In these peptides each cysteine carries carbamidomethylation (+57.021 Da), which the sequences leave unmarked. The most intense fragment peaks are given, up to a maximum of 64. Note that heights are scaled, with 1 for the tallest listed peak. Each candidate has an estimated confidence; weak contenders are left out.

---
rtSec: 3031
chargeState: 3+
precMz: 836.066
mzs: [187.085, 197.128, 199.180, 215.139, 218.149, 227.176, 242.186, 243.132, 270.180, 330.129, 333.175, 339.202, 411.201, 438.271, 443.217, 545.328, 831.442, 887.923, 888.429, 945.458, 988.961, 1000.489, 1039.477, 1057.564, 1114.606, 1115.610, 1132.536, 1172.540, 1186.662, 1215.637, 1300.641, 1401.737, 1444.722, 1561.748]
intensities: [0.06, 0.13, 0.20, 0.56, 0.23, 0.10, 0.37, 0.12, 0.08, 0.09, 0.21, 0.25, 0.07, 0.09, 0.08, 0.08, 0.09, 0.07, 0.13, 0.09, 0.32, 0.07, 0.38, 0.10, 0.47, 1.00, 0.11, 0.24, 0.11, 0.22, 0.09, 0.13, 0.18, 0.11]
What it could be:
1) ELWTSDNVNFKGDYYELVDAK: 99%
Modifications: none; Chemical formula: C114H164N26O38; Calculated mass: 2505.1700 Da; Share of listed intensity explained: 43%; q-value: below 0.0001; From protein: F420-dependent glucose-6-phosphate dehydrogenase (fgd, A0A9R0NWI9); Residues the ladder does not order: E1-L2, N7-V8, N9-F10, G12-D13, Y14-E16, L17-V18, A20-K21
Ion assignments:
a2+: 215.139
y2+: 218.149
b2+: 243.132
y3+: 333.175
b3-H2O+: 411.201
y5+: 545.328
y15++: 887.923
y15++ M+1: 888.429
y16++: 945.458
y17++: 988.961
y8+: 1000.489
y18++: 1039.477
y19++: 1132.536
y10+: 1172.540
y11+: 1300.641
y13+: 1561.748

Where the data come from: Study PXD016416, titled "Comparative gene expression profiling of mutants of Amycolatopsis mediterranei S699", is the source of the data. The sample derives from Amycolatopsis mediterranei S699. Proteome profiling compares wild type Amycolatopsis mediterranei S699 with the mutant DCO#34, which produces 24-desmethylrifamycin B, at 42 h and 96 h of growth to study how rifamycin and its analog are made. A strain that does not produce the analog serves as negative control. Sample details: material: cells. Proteins were proteolysed with trypsin. What were the spectra measured on? Q Exactive.